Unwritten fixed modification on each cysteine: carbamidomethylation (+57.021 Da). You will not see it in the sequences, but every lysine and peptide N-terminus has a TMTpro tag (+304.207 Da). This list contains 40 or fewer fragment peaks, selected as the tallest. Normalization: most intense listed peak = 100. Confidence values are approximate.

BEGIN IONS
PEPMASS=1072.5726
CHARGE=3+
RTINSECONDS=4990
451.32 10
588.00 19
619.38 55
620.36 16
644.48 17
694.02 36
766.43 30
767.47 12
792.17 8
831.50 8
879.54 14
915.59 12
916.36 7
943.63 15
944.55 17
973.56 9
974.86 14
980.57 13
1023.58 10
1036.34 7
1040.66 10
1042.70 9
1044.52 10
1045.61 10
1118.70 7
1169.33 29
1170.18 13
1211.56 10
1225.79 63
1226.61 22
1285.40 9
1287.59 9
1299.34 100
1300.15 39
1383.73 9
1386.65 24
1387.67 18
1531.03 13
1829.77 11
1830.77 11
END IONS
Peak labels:
451.32: y1 +K
619.38: y3 +PA
766.43: y4 +F
879.54: y5 +L
1042.70: y6 +Y
1829.77: y13
915.59: y13^2
1118.70: y17^2
980.57: b6
588.00: b8^2 +HG
1287.59: b9 +I
644.48: b9^2
1386.65: b10 +V
694.02: b10^2
792.17: b12^2 +PV
943.63: b15^2 +TSD
1023.58: b16^2 +C
1169.33: b18^2 +QY
1225.79: b19^2 +L
1299.34: b20^2 +F
620.36: y3 M+1
767.47: y4 M+1
1387.67: b10 M+1
1830.77: y13 M+1
Putative peptide: QFASLEHGIVPVTSDCQYLFPAK
Chance of being right: 99%
Next best: none close
Formula: C135[13C]14H229N31[15N]4O41S
Precursor error: -0.7 ppm
Share of listed intensity explained: 73%
Backbone bonds with an ion: 12 of 22
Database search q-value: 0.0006
Organism: Homo sapiens
Precursor neutral mass: 3214.696 Da
Order not shown by the fragments: Q1-E6, H7-G8, P11-V12, T13-D15, P21-A22

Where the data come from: Sample origin: Homo sapiens. Sample conditions: material: retina (macular punch inferior to fovea); mixed in multiplex: post-mortem interval 12 h and 18 h, 7 donors; fraction: high pH fraction 31% acetonitrile. Proteolytic enzyme: trypsin. The mass spectrometer used was Orbitrap Eclipse, with CID as the fragmentation method. Expect fragment mass errors of up to 0.5 m/z.